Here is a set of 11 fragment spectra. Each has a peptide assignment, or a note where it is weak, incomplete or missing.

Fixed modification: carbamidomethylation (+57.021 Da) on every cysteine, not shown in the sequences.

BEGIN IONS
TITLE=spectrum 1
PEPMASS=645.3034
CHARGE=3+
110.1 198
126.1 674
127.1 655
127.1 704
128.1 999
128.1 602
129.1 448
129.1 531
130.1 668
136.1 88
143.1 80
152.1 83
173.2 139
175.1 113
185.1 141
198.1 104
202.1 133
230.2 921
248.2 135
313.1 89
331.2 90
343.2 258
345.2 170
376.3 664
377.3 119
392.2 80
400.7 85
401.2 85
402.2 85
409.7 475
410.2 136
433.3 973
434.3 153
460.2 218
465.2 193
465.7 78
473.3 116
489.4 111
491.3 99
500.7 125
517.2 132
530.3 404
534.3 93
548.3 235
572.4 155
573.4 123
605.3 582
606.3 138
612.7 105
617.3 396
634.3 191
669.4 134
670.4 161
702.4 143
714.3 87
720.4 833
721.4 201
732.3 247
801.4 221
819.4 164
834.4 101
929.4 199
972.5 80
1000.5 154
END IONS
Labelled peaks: none
Best hit: not identified

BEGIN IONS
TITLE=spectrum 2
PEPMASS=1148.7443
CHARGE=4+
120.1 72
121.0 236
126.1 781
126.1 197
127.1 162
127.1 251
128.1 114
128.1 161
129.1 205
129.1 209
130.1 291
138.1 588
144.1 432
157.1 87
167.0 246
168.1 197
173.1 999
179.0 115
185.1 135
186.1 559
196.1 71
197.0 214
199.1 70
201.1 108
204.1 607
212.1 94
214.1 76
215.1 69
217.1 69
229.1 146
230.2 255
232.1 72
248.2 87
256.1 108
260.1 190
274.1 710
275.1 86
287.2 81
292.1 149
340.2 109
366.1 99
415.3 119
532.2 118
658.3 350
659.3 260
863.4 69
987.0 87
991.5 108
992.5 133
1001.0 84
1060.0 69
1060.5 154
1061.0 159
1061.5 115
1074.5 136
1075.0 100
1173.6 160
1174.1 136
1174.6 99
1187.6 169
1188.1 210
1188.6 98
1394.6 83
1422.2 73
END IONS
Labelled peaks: none
Best hit: no reliable match

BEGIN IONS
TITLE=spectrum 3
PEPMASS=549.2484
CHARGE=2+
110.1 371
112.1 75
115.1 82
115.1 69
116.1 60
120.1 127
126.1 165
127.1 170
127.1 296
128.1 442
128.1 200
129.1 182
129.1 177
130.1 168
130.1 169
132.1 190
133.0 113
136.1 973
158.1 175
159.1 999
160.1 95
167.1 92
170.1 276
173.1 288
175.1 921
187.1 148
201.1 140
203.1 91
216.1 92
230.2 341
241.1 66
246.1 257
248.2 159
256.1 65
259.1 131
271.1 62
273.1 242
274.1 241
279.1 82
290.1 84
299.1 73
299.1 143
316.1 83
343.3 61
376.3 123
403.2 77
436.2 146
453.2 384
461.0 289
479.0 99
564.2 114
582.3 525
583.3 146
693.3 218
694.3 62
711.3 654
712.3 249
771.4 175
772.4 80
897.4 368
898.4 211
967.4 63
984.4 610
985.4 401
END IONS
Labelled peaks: 175.1 is y1 | 201.1 is a2 | 271.1 is y2-NH3 | 436.2 is b4-NH3 | 453.2 is b4 | 564.2 is b5-H2O | 582.3 is b5 | 583.3 is b5+i | 693.3 is b6-H2O | 711.3 is b6 | 771.4 is y7-H3PO4 | 772.4 is y7-H3PO4+i | 967.4 is y8-NH3 | 984.4 is y8 | 985.4 is y8+i
Best hit: IN[Deamidated]S[Phospho]GEEVLR
Chance of being right: 0.99
Modifications: deamidation on N2 and phosphorylation on S3
Elemental formula: C42H73N12O20P
Intensity explained: 32%

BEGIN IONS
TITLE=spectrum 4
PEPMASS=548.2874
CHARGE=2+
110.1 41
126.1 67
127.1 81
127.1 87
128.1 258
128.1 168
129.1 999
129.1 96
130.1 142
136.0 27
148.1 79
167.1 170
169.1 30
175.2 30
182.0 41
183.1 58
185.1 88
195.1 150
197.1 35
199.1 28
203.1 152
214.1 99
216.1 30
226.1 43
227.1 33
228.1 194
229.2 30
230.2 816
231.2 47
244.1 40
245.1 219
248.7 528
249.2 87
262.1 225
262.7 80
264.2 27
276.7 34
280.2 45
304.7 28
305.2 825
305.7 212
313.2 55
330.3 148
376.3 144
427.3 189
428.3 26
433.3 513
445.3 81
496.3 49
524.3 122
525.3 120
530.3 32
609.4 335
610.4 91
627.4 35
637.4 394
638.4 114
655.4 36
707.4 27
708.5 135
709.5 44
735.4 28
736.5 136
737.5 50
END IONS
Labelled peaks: 175.2 is y1 | 199.1 is b2-NH3 | 214.1 is b4-H3PO4²⁺ | 216.1 is b2 | 244.1 is y2-H2O | 245.1 is y2-NH3 | 262.1 is y2 | 427.3 is b4-H3PO4 | 428.3 is b4-H3PO4+i | 637.4 is b6-H3PO4 | 707.4 is a6 | 736.5 is b7-H3PO4 | 737.5 is b7-H3PO4+i
Best hit: KSQT[Phospho]LPVSR
Chance of being right: 0.65
Lower-ranked matches: KS[Phospho]QTLPVSR 0.05; something unlisted 0.30

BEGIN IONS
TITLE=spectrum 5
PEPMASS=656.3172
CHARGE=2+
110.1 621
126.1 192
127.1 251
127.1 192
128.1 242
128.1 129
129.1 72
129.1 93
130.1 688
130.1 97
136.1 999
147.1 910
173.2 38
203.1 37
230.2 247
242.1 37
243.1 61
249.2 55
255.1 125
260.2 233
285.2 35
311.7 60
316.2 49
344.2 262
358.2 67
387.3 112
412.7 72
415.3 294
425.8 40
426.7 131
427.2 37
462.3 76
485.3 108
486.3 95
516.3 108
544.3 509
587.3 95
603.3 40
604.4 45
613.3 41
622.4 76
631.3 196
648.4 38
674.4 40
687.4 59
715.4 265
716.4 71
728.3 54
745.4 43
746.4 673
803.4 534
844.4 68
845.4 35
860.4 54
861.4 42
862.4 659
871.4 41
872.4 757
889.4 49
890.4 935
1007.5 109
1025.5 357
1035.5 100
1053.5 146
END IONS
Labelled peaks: none
Best hit: not identified

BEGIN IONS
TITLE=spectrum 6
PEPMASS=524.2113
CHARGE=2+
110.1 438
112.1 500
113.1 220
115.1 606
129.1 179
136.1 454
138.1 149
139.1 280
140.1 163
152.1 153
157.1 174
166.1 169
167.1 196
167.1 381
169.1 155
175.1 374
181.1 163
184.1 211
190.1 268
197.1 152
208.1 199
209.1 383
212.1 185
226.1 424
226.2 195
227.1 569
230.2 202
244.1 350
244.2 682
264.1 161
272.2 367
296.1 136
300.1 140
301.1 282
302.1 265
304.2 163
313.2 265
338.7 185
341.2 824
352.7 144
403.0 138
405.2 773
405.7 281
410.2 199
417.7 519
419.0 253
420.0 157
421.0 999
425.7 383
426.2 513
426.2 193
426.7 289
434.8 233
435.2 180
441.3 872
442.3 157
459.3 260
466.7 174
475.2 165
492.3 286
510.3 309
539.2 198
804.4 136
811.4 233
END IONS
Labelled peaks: none
Best hit: no confident match

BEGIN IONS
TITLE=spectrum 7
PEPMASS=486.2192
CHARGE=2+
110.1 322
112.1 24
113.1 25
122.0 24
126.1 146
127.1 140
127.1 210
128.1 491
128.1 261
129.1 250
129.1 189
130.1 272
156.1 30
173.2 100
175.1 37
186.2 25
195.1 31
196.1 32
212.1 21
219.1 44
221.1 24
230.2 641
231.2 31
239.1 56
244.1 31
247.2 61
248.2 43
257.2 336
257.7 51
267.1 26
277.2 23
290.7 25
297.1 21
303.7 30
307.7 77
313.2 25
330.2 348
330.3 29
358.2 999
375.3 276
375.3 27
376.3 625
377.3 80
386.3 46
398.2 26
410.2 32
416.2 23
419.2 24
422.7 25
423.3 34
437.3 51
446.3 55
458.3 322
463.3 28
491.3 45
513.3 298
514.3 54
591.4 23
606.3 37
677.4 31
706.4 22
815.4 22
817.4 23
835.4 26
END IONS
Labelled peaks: 110.1 is immonium H | 175.1 is y1 | 212.1 is b2-H2O | 230.2 is b2 | 398.2 is b3-H2O | 416.2 is b3 | 419.2 is y3
Best hit: QTWHDER
Chance of being right: 0.50
Lower-ranked matches: KTQET[Phospho]QR with an M+1 precursor 0.10; something unlisted 0.40

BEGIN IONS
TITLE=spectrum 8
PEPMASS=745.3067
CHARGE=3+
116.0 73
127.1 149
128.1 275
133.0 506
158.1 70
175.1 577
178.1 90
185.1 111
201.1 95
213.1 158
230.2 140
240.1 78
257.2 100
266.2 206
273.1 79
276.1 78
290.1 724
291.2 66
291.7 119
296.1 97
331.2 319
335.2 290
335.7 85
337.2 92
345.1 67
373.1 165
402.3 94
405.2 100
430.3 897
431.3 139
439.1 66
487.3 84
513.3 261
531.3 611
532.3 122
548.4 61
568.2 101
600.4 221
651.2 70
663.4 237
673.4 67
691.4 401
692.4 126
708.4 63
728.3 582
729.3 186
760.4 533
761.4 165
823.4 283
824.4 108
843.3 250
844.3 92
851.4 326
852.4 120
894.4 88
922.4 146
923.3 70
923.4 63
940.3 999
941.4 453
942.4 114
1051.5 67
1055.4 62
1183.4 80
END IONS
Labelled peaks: 158.1 is y1-NH3 | 175.1 is y1 | 276.1 is b2 | 345.1 is a3 | 373.1 is b3 | 402.3 is y3-NH3 | 487.3 is b4 | 922.4 is y6 | 923.3 is y6+i | 1051.5 is y7 | 1183.4 is b9
Best hit: KFPNERS[Phospho]N[Deamidated]EEY[Phospho]M[Oxidation]LPFR
Chance of being right: 0.60
Lower-ranked matches: KFPN[Deamidated]ERS[Phospho]NEEY[Phospho]M[Oxidation]LPFR 0.35

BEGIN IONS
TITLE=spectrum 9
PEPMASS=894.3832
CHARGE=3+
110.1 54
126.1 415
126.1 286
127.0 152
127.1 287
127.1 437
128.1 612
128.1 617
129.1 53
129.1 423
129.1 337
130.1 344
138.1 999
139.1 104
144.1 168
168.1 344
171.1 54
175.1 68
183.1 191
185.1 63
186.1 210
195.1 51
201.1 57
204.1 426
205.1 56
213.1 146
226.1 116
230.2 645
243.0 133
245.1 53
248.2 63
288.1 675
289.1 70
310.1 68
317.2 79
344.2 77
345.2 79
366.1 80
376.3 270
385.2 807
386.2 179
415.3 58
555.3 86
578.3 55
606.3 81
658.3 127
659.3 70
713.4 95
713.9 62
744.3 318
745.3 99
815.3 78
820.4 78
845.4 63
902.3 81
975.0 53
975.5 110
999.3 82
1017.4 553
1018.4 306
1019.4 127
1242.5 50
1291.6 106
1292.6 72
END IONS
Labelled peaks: none
Best hit: unassigned

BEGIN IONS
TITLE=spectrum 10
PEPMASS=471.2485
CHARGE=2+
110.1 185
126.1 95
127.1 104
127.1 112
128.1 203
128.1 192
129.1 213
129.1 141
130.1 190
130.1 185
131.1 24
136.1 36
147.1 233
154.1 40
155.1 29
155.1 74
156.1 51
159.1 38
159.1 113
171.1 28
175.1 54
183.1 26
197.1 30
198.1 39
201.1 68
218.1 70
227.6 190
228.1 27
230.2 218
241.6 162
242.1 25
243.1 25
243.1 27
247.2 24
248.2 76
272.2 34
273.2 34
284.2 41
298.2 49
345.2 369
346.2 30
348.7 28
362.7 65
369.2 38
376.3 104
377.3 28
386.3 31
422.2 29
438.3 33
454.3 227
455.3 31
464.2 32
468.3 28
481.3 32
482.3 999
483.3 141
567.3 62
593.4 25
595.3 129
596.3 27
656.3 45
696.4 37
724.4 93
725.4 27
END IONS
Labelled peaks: 175.1 is y1 | 230.2 is b2 | 241.6 is b4²⁺ | 273.2 is a3 | 284.2 is b3-NH3 | 454.3 is a4 | 464.2 is b4-H2O | 482.3 is b4 | 483.3 is b4+i | 595.3 is b5 | 596.3 is b5+i | 696.4 is b6
Best hit: KTAT[Phospho]ITAR
Chance of being right: 0.30
Lower-ranked matches: IGIT[Phospho]MKAK 0.10; KT[Phospho]ATITAR 0.10; something unlisted 0.50

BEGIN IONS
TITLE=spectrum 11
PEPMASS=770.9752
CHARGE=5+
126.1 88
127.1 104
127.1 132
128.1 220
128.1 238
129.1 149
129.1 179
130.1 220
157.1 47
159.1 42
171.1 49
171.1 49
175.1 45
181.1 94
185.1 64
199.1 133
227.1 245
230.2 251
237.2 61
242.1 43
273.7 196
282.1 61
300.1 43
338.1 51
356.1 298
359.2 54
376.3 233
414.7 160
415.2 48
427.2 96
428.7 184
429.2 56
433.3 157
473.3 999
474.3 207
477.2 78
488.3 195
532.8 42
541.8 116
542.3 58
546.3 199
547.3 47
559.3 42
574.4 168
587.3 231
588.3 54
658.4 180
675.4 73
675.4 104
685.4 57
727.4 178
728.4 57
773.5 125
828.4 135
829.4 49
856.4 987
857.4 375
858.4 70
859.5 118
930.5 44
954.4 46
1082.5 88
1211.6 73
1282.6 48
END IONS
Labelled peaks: none
Best hit: no peptide assigned

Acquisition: Taxonomy: Mus musculus. The fragment scans are low resolution (about ±0.5 m/z).